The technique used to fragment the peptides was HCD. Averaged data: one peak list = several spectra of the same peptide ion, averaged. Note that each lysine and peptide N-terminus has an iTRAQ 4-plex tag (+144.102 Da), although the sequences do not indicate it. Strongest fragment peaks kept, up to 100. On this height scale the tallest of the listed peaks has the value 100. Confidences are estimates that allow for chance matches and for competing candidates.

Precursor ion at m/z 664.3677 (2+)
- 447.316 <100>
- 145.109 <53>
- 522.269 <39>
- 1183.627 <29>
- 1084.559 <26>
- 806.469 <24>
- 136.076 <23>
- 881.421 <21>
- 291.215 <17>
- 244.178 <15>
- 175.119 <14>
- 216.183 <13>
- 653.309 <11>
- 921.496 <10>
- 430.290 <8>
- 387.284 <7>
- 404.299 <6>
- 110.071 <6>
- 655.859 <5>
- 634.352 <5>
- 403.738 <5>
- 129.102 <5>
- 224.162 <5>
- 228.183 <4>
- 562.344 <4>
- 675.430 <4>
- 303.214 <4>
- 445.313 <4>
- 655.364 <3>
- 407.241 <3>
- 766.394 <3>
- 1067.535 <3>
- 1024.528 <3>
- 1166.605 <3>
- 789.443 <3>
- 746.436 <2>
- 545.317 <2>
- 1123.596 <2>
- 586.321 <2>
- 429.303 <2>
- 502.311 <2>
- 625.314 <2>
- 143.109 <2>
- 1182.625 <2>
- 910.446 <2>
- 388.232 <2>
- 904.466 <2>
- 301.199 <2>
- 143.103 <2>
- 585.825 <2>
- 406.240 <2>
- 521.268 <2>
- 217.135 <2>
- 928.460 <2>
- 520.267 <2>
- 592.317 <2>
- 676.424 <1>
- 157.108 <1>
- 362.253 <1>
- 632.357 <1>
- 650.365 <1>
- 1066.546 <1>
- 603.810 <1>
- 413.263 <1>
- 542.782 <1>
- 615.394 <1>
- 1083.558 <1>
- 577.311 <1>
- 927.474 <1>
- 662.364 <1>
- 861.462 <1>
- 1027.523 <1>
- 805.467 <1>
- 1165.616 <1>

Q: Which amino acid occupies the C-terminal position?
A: Arginine [R].

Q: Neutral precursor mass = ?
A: 1326.721 Da, from (m/z − 1.00728) × 2.

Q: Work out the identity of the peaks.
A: [(447.316, "y2"), (145.109, "cleaved tag"), (522.269, "b3"), (1084.559, "y7"), (806.469, "y5"), (136.076, "immonium Y"), (881.421, "b6"), (244.178, "b1"), (175.119, "y1"), (216.183, "a1"), (653.309, "b4"), (921.496, "y6"), (430.290, "y2-NH3"), (655.859, "parent-NH3²⁺"), (403.738, "y5²⁺"), (562.344, "y3"), (675.430, "y4"), (655.364, "parent-H2O²⁺"), (407.241, "b2"), (766.394, "b5"), (1067.535, "y7-NH3"), (789.443, "y5-NH3"), (545.317, "y3-NH3"), (429.303, "y2-H2O"), (625.314, "a4"), (388.232, "internal DK"), (904.466, "y6-NH3"), (676.424, "y4 13C"), (157.108, "y1-H2O"), (632.357, "internal MIDK"), (1066.546, "y7-H2O"), (542.782, "y7²⁺"), (577.311, "b7²⁺")]

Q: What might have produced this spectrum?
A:
#1 VYDMIDKR (prob. 0.99)